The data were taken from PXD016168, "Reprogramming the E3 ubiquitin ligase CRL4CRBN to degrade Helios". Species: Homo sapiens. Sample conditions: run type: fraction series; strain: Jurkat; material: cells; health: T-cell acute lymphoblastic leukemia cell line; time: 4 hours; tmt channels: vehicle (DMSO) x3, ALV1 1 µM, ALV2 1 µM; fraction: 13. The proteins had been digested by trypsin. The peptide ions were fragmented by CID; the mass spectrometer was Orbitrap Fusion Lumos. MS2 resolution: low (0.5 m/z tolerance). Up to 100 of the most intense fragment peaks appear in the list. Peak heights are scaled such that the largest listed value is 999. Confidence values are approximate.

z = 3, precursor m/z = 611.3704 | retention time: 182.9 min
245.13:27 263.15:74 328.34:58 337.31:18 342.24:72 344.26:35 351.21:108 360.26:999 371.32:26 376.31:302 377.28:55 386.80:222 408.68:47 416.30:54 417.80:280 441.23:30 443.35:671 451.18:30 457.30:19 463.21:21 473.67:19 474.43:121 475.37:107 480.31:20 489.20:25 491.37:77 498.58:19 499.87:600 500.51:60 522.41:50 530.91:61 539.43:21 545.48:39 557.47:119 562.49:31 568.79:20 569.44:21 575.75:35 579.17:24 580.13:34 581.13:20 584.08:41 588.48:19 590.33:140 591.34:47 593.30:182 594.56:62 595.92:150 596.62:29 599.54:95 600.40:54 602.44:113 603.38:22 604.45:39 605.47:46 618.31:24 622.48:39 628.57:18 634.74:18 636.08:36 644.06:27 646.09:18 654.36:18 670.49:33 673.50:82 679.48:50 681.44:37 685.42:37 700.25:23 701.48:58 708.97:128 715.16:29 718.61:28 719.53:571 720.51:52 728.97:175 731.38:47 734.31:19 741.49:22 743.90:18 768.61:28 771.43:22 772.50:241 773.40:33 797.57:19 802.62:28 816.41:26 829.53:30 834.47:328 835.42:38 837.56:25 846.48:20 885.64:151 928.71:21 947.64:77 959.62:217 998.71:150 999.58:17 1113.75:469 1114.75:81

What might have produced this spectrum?
[TMT6plex]-TTIQVLLDPM[Oxidation]VK[TMT6plex] (confidence 0.99)

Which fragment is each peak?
{"y(1)": 376.31, "y(2)": 475.37, "y(3)": 622.48, "y(4)": 719.53, "y(4)++": 360.26, "y(5)": 834.47, "y(5)++": 417.80, "y(6)": 947.64, "y(6)++": 474.43, "y(7)++": 530.91, "b(3)": 545.48, "b(4)": 673.50, "b(5)": 772.50, "b(5)++": 386.80, "b(6)": 885.64, "b(6)++": 443.35, "b(7)": 998.71, "b(7)++": 499.87, "b(8)": 1113.75, "b(8)++": 557.47, "b(10)++": 679.48, "b(11)++": 728.97, "y(3)-H2O": 604.45, "y(1) M+1": 377.28, "y(4) M+1": 720.51, "b(5) M+1": 773.40, "y(5) M+1": 835.42, "b(7) M+1": 999.58, "b(8) M+1": 1114.75}